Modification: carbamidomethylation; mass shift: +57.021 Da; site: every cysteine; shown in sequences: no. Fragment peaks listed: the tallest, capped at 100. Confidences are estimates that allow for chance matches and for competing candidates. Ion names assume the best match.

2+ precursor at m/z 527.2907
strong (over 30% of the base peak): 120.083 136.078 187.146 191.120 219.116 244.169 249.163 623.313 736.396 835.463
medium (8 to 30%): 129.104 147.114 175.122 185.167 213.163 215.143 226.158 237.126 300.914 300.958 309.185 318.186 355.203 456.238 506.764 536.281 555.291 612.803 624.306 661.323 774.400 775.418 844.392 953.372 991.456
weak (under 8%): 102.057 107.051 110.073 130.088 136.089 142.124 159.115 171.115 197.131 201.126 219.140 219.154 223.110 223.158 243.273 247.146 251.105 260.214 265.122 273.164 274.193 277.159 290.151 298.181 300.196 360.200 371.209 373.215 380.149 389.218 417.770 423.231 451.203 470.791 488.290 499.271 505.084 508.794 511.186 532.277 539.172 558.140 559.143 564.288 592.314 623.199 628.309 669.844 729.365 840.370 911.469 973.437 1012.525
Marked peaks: 147.114 -> y1+; 244.169 -> y2+; 373.215 -> y3+; 536.281 -> y4+; 623.313 -> y5+; 736.396 -> y6+; 835.463 -> y7+; 219.116 -> b2+; 318.186 -> b3+; 129.104 -> y1-H2O+; 130.088 -> y1-NH3+; 226.158 -> y2-H2O+; 355.203 -> y3-H2O+; 191.120 -> a2+; 185.167 -> internal-VI-CO; 201.126 -> internal-IS; 213.163 -> internal-VI; 219.154 -> internal-FV-CO; 223.110 -> internal-SY-CO; 247.146 -> internal-FV; 251.105 -> internal-SY; 300.196 -> internal-VIS; 380.149 -> internal-SYE; 102.057 -> imm E; 120.083 -> imm F; 136.078 -> imm Y
Best hit: AFVISYEPK
Match confidence: very strong
Modifications: none
Intensity explained: 59%
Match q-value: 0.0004
Neutral mass: 1052.567 Da

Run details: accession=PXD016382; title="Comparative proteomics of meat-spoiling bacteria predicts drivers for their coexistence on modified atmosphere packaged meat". Conditions of this sample: material: bacterial cells; medium: meat simulation medium; time: exponential growth phase. Digestion protease: trypsin. Data were collected with HCD fragmentation on Q Exactive HF-X.